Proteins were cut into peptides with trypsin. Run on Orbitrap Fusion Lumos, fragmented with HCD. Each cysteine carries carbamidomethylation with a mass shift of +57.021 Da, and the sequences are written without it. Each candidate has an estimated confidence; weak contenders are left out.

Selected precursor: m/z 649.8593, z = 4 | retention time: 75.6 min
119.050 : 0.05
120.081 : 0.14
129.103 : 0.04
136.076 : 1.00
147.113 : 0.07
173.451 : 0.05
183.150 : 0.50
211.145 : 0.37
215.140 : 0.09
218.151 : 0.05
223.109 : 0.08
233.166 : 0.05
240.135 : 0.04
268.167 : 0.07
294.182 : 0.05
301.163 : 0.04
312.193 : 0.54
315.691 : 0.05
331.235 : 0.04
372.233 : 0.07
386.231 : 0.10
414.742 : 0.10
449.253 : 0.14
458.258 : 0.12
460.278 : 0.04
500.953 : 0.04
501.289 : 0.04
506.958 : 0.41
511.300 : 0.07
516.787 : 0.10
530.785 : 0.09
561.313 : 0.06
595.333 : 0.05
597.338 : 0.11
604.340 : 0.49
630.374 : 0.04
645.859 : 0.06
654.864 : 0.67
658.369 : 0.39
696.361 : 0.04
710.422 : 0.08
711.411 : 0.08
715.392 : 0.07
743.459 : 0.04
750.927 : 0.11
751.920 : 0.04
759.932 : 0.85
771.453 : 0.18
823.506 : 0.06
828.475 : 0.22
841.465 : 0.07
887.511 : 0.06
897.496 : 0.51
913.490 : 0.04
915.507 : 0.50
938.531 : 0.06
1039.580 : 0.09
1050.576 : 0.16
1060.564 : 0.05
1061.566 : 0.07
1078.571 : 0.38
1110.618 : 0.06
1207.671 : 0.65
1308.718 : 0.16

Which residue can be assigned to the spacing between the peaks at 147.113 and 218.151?
A difference of 71.038 is observed; it matches alanine (A), residue mass 71.037.

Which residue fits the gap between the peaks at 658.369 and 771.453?
Delta = 113.084; match: leucine or isoleucine (L/I) (residue mass 113.084).

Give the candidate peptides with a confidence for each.
SGRPLFLGSYPITPATDILHELAK
Confidence: 99%

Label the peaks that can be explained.
y1 at 147.113; y2 at 218.151; y3 at 331.235; y4 at 460.278; y5 at 597.338; y6 at 710.422; y7 at 823.506; y8 at 938.531; y9 at 1039.580; y10 at 1110.618; y11 at 1207.671; y11^2 at 604.340; y12 at 1308.718; y12^2 at 654.864; y13^2 at 711.411; y14^2 at 759.932; y14^3 at 506.958; y15^2 at 841.465; y15^3 at 561.313; y17^2 at 913.490; b3 at 301.163; b5 at 511.300; b6 at 658.369; b7 at 771.453; b7^2 at 386.231; b8 at 828.475; b8^2 at 414.742; b9 at 915.507; b9^2 at 458.258; b10 at 1078.571; y1-18 at 129.103; y11-18^2 at 595.333; y12-18^2 at 645.859; y14-18^2 at 750.927; b9-18 at 897.496; b9-18^2 at 449.253; b10-18 at 1060.564; b10-18^2 at 530.785; a6 at 630.374; a7 at 743.459; a9 at 887.511; a10 at 1050.576; internal PL-28 at 183.150; internal PL at 211.145; internal IT at 215.140; internal PIT-18 at 294.182; internal PIT at 312.193; F immonium at 120.081; Y immonium at 136.076

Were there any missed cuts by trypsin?
Missed cleavages: none.

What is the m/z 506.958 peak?
m/z 506.958 corresponds to y14^3, i.e. the last 14 residues (PITPATDILHELAK), charge 3+.

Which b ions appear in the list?
b3, b5, b6, b7, b8, b9 and b10.